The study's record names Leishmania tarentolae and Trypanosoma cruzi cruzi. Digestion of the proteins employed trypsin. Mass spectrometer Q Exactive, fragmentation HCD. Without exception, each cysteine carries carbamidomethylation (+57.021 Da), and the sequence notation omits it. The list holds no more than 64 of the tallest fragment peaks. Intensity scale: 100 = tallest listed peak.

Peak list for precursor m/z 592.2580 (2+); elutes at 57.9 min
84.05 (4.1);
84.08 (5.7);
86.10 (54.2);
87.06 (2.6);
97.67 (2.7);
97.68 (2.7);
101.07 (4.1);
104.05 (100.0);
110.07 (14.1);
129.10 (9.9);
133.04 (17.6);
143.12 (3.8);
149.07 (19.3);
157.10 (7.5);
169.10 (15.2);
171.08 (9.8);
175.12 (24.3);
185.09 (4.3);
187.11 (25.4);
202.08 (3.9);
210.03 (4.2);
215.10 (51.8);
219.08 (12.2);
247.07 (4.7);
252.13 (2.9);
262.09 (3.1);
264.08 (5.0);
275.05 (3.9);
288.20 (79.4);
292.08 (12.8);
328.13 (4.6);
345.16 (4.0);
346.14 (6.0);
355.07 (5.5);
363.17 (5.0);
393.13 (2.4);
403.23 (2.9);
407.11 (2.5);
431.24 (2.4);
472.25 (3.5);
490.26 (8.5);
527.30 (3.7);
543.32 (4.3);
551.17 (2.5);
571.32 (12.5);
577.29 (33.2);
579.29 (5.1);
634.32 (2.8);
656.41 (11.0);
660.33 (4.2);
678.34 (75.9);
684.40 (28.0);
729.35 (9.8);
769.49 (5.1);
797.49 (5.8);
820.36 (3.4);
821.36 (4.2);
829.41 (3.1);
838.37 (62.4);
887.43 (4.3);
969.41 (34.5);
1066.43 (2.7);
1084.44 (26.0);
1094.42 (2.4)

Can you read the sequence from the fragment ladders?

Precursor: m/z 592.2580; charge: 2+; neutral mass: 1182.501 Da.

y series, read from the C-terminus, beginning at water plus a proton (19.018):
y1 175.12: +156.10 = R
y2 288.20: +113.08 = L/I
y3 403.23: +115.03 = D
y4 490.26: +87.03 = S
y5 577.29: +87.03 = S
y6 678.34: +101.05 = T
y7 838.37: +160.03 = C(+57.02)
y8 969.41: +131.04 = M
y9 1084.44: +115.03 = D
End of the y ladder to MH+: 99.07 = V

The b ladder begins at 1.007 (a proton) and is read from the N-terminus:
b2 215.10: +214.09 = a gap that may be D + V (this step gives no order)
b3 346.14: +131.04 = M

Peptide matched to the spectrum: VDMCTSSDLR, computed mass 1182.501 Da. Telling L from I takes more than these masses.

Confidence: 0.99
Labelled peaks:
m/z 86.10: imm(L/I)
m/z 104.05: imm(M)
m/z 133.04: imm(C(cam))
m/z 175.12: y1
m/z 187.11: a2
m/z 215.10: b2
m/z 219.08: internal DM-CO
m/z 247.07: internal DM
m/z 262.09: internal CT
m/z 264.08: internal MC-CO
m/z 288.20: y2
m/z 292.08: internal MC
m/z 328.13: b3-H2O
m/z 346.14: b3
m/z 393.13: internal MCT
m/z 403.23: y3
m/z 407.11: internal DMC
m/z 472.25: y4-H2O
m/z 490.26: y4
m/z 577.29: y5
m/z 660.33: y6-H2O
m/z 678.34: y6
m/z 820.36: y7-H2O
m/z 838.37: y7
m/z 969.41: y8
m/z 1066.43: y9-H2O
m/z 1084.44: y9